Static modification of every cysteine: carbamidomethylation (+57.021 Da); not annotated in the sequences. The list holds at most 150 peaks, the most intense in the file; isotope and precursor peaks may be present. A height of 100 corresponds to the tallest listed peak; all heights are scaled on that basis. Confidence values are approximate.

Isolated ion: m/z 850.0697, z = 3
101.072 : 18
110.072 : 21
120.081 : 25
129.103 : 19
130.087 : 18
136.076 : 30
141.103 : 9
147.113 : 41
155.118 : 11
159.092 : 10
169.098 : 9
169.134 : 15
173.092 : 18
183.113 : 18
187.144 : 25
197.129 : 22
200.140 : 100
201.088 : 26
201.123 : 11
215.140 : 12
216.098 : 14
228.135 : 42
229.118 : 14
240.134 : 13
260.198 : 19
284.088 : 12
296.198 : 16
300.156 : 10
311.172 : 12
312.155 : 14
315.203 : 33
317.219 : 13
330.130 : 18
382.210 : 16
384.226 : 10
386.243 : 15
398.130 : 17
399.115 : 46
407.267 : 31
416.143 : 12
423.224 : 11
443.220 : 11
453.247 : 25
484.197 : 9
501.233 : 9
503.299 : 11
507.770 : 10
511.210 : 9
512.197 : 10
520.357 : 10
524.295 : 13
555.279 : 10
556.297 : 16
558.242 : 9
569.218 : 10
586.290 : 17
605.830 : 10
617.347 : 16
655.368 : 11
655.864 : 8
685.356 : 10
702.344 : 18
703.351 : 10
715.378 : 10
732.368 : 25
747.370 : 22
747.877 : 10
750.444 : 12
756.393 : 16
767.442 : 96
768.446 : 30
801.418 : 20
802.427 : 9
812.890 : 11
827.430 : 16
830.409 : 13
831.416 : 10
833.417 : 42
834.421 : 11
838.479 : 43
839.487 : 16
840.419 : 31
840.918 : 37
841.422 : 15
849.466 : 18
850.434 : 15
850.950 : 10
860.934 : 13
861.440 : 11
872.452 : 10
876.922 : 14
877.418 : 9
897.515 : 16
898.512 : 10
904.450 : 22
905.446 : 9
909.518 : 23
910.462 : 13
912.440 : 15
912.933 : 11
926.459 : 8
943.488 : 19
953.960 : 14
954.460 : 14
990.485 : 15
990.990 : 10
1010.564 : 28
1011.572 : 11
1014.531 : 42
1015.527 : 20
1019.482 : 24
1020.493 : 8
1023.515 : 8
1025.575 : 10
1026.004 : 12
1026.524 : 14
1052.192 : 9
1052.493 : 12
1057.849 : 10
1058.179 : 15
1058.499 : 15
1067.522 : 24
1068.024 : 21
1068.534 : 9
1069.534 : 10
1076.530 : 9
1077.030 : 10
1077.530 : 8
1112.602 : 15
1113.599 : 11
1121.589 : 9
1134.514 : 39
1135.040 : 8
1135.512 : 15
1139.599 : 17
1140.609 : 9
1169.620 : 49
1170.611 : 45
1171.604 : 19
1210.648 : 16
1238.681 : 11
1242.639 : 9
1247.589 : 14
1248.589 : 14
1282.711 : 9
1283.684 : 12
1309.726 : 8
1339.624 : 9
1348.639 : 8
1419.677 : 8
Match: AEELDPTNMTYITNQAAVYFEK [90%]
Mods: none; Theoretical neutral mass: 2547.1839 Da; Error: +1.3 ppm; Share of listed intensity explained: 12%; Protein: Stress-induced-phosphoprotein 1 (STIP1, A0A8V0X7X7); Residues the ladder does not order: A1-E2, P6-T13, N14-Q15, F20-E21
Assignments:
- y1+, 147.11
- y3+, 423.22
- y4+, 586.29
- y5+, 685.36
- y6+, 756.39
- y7+, 827.43
- y9+, 1069.53
- b2+, 201.09
- b3+, 330.13
- b4+, 443.22
- b5+, 558.24
- y1-H2O+, 129.10
- y1-NH3+, 130.09
- a2+, 173.09
- immonium Q, 101.07
- immonium F, 120.08
- immonium Y, 136.08

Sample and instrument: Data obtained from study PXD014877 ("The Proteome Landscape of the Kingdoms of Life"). Experimental condition: organism: Gallus gallus; fraction: high-pH fraction 7. Digest: trypsin. Acquisition details: instrument Q Exactive, fragmentation HCD.